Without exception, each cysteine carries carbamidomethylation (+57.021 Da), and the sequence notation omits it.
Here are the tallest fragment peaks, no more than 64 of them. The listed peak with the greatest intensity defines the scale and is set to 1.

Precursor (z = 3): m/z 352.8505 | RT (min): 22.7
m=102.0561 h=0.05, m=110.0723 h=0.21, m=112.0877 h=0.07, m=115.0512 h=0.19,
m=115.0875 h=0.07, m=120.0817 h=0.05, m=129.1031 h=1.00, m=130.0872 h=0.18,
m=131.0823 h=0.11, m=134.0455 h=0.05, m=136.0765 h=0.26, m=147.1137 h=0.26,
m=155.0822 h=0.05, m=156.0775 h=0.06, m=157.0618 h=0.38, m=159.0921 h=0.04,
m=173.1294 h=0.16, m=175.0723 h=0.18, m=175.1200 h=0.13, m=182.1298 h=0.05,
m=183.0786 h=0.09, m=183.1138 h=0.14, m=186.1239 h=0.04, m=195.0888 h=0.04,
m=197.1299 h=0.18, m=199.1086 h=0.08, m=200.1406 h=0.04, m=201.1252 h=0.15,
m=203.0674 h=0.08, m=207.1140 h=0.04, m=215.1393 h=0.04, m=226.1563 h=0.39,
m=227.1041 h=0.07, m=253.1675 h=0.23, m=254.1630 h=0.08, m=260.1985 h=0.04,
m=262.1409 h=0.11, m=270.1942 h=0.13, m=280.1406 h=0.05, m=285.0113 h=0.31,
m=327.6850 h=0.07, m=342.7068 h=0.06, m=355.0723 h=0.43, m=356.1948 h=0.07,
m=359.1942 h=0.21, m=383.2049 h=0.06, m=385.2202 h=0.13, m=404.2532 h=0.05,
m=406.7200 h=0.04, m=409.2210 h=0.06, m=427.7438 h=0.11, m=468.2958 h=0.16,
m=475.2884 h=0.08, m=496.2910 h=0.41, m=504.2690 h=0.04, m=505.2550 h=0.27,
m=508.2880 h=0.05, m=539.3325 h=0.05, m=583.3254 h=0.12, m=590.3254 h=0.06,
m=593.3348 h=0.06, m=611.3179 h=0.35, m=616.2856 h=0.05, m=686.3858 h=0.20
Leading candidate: SDLRPEPKD
Assignment confidence: probable, 90%
Modified residues: none
Calculated monoisotopic mass: 1055.5247 Da
Share of listed intensity explained: 10%
Bonds covered: 4 of 8
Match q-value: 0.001
Order taken from the database: S1-D2, L3-E6
Marked peaks:
134.0455	y1
262.1409	y2
359.1942	y3
427.7438	y7^2+
203.0674	b2
175.0723	a2
102.0561	E immonium
112.0877	R-NH3 immonium

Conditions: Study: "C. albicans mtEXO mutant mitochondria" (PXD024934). Organism(s): Candida albicans. The sample: material: isolated mitochondria; extract: FASP trypsin digest. Proteins were subjected to digestion with trypsin. Instrument and fragmentation method: LTQ Orbitrap Elite, HCD.